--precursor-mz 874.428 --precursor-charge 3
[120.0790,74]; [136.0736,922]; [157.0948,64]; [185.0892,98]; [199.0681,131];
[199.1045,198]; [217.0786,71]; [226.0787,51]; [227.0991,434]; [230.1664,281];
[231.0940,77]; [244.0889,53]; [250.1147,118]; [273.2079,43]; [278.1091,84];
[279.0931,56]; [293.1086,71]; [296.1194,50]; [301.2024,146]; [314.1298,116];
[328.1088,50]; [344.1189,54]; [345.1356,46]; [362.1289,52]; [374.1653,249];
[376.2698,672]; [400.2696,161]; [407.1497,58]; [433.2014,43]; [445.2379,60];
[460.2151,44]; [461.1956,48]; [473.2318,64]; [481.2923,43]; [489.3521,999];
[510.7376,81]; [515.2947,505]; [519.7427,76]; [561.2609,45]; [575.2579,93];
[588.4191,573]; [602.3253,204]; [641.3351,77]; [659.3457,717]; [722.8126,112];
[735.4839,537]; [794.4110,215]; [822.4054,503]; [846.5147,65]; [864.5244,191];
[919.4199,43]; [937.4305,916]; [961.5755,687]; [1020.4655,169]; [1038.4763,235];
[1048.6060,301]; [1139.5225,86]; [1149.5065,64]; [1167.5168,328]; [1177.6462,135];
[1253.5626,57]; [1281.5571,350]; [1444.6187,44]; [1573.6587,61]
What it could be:
#1 (+229.16)-AVDSGYDTENYESPEFVLK(+229.16): 0.99
PTMs: a TMT 6/10/11-plex tag on the N-terminus and a TMT 6/10/11-plex tag on K19
Chemical formula: C112[13C]8H179N23[15N]2O40
Intensity explained: 95%
Bonds covered: 18 of 18
Protein match: Serine/threonine-protein kinase LMTK1 (Aatk, Q80YE4)
Location: 938-956
Protein's organism: Mus musculus
Neutral mass: 2620.262 Da
Peak annotations:
[120.0790,74] (immonium F); [136.0736,922] (immonium Y); [157.0948,64] (internal SP-CO); [185.0892,98] (internal SP); [199.0681,131] (internal DT-H2O);
[199.1045,198] (internal PE-CO); [217.0786,71] (internal DT); [226.0787,51] (internal EN-H2O); [227.0991,434] (internal PE); [230.1664,281] (tag ion);
[231.0940,77] (internal TE); [244.0889,53] (internal EN); [250.1147,118] (internal NY-CO); [273.2079,43] (a1); [278.1091,84] (internal NY);
[279.0931,56] (internal YD); [293.1086,71] (internal YE); [296.1194,50] (internal ESP-H2O); [301.2024,146] (b1); [314.1298,116] (internal ESP);
[328.1088,50] (?); [344.1189,54] (?); [345.1356,46] (internal TEN); [362.1289,52] (?); [374.1653,249] (internal PEF);
[376.2698,672] (y1); [400.2696,161] (b2); [407.1497,58] (internal ENY); [433.2014,43] (?); [445.2379,60] (?);
[460.2151,44] (?); [461.1956,48] (internal SPEF); [473.2318,64] (internal PEFV); [481.2923,43] (y6^2); [489.3521,999] (y2);
[510.7376,81] (?); [515.2947,505] (b3); [519.7427,76] (?); [561.2609,45] (?); [575.2579,93] (?);
[588.4191,573] (y3); [602.3253,204] (b4); [641.3351,77] (b5-H2O); [659.3457,717] (b5); [722.8126,112] (?);
[735.4839,537] (y4); [794.4110,215] (a6); [822.4054,503] (b6); [846.5147,65] (y5-H2O); [864.5244,191] (y5);
[919.4199,43] (b7-H2O); [937.4305,916] (b7); [961.5755,687] (y6); [1020.4655,169] (b8-H2O); [1038.4763,235] (b8);
[1048.6060,301] (y7); [1139.5225,86] (a9); [1149.5065,64] (b9-H2O); [1167.5168,328] (b9); [1177.6462,135] (y8);
[1253.5626,57] (a10); [1281.5571,350] (b10); [1444.6187,44] (b11); [1573.6587,61] (b12)

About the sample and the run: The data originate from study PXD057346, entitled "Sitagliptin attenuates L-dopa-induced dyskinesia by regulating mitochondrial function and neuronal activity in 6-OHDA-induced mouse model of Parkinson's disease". Organism(s): Mus musculus. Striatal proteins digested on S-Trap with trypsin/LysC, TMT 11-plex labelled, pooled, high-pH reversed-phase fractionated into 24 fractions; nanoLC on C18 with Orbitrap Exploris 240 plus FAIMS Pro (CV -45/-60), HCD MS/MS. Sample details: run type: fraction series; material: striatum; mixed conditions: vehicle + L-dopa and sitagliptin + L-dopa; fraction: fraction 07. The peptides come from proteins digested with trypsin. These are HCD spectra acquired on Orbitrap Exploris 240.